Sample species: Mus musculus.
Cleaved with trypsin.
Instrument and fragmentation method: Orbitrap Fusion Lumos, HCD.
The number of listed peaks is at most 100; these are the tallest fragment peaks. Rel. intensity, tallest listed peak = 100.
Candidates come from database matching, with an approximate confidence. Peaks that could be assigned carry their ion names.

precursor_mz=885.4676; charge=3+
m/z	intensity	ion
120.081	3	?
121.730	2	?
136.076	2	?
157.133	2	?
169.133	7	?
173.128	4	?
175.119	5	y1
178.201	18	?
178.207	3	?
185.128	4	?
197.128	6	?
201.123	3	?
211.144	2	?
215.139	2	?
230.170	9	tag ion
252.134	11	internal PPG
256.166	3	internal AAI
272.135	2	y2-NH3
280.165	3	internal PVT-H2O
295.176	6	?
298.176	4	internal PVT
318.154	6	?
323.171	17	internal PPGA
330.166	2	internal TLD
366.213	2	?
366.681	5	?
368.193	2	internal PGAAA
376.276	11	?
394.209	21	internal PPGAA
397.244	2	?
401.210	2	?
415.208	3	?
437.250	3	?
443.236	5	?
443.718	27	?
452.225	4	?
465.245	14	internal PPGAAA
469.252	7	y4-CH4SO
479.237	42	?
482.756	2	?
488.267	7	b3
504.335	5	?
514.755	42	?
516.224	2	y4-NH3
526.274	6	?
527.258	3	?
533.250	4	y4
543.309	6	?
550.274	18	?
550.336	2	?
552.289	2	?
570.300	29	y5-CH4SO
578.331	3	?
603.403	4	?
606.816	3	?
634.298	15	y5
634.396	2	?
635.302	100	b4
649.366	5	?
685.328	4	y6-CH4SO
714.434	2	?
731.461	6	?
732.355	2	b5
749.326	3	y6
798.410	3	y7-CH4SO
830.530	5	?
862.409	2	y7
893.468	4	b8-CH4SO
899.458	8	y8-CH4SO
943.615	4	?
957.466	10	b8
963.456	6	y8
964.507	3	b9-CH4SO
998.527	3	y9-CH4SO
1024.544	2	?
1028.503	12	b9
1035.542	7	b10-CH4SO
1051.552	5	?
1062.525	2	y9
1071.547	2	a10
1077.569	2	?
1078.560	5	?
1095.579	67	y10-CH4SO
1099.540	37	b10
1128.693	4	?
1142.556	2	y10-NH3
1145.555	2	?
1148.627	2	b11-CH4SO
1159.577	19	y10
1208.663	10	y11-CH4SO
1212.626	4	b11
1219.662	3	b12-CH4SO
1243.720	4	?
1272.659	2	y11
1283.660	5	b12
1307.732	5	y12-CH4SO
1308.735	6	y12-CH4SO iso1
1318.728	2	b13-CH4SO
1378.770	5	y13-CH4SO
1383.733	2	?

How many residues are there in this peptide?
Length: 24 residues.

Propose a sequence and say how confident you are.
(tmt)-NSGM(ox)PPGAAAIAVLPVTLDTPM(ox)NR
Probability correct: 0.99

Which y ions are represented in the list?
y1, y4, y5, y6, y7, y8, y9, y10 and y11.

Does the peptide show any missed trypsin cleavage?
Missed sites: 0.

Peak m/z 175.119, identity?
The ion at m/z 175.119 is y1, corresponding to the last residue (R), charge 1+.

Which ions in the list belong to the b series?
b3, b4, b5, b8, b9, b10, b11 and b12.